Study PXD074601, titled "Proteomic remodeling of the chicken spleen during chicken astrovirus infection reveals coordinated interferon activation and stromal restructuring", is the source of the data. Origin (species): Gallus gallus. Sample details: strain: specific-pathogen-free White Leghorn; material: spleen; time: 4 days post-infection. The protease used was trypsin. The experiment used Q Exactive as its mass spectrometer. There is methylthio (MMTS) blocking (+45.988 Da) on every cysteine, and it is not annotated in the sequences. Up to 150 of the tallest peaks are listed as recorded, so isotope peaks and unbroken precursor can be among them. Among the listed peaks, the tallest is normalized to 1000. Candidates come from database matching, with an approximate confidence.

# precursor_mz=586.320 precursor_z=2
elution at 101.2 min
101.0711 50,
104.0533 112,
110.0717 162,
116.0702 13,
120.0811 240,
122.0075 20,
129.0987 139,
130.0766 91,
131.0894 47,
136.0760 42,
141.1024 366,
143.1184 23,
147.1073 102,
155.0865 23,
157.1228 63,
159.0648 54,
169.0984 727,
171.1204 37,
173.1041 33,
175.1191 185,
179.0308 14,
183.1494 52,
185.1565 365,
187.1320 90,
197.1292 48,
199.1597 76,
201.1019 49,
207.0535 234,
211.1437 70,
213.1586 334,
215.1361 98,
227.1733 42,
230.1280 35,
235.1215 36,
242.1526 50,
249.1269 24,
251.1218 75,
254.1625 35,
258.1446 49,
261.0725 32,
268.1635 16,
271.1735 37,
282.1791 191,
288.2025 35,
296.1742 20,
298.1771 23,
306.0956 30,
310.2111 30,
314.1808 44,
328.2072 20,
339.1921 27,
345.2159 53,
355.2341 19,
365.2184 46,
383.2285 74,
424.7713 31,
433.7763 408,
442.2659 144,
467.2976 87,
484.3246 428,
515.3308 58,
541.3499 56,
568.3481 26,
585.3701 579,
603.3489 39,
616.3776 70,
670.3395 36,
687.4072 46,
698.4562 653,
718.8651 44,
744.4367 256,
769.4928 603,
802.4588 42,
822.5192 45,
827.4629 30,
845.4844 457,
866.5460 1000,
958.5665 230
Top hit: CGVPAITPVIR
Assignment confidence: 99%
Competing matches: none found
Calculated monoisotopic mass: 1170.6253 Da; Matched intensity: 38%; Bonds covered: 6 of 10; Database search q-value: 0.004; Protein match: chymotrypsin (LOC121106428, H9KYN7); Position in protein: 25-35; Taxon: Gallus gallus; Measured neutral mass: 1170.625 Da; Residues the ladder does not order: C1-V3, I6-T7, P8-V9
Assignments:
175.12 y1
288.20 y2
484.32 y4
698.46 y6
769.49 y7
866.55 y8
433.78 y8(2+)
306.10 b3
271.17 y2-NH3
467.30 y4-NH3
568.35 y5-NH3
424.77 y8-H2O(2+)
122.01 a1
179.03 a2
268.16 internal VPA
282.18 internal PAI
298.18 internal TPV
310.21 internal PVI
383.23 internal PAIT